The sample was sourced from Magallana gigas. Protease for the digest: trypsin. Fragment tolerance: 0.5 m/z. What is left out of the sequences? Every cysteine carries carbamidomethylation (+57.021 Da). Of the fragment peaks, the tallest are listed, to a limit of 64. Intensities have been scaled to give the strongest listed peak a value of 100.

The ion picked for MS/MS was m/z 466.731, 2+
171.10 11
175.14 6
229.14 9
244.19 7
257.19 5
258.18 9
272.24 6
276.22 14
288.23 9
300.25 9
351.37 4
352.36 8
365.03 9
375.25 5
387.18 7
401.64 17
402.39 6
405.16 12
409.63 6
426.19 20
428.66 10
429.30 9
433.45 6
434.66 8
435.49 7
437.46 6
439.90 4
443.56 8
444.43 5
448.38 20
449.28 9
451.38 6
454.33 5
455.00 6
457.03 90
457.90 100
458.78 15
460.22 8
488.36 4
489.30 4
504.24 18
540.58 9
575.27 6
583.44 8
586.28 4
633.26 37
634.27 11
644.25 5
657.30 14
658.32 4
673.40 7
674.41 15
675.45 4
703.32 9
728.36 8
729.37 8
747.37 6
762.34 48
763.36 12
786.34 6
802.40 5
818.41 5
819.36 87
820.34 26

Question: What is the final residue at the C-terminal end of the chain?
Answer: That is lysine (K).

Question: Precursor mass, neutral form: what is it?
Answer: 931.447 Da, from (m/z − 1.00728) × 2.

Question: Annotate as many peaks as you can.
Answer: precursor-H2O(2+) = 457.90; y7 = 819.36; y6 = 762.34; y5 = 633.26; y7+i = 820.34; y4 = 504.24; y2 = 276.22; b6 = 657.30; y6+i = 763.36; y3 = 405.16; b2 = 171.10; y5+i = 634.27; b4 = 429.30; b3 = 300.25; y2-H2O = 258.18; y3-H2O = 387.18; b7 = 786.34; a3 = 272.24; y7-NH3 = 802.40; b6+i = 658.32

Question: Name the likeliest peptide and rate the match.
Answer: IGEEVEEK
Confidence: 99%

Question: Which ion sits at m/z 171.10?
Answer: The ion at m/z 171.10 is b2, corresponding to the first 2 residues (IG), charge 1+.

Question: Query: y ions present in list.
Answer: y2, y3, y4, y5, y6 and y7.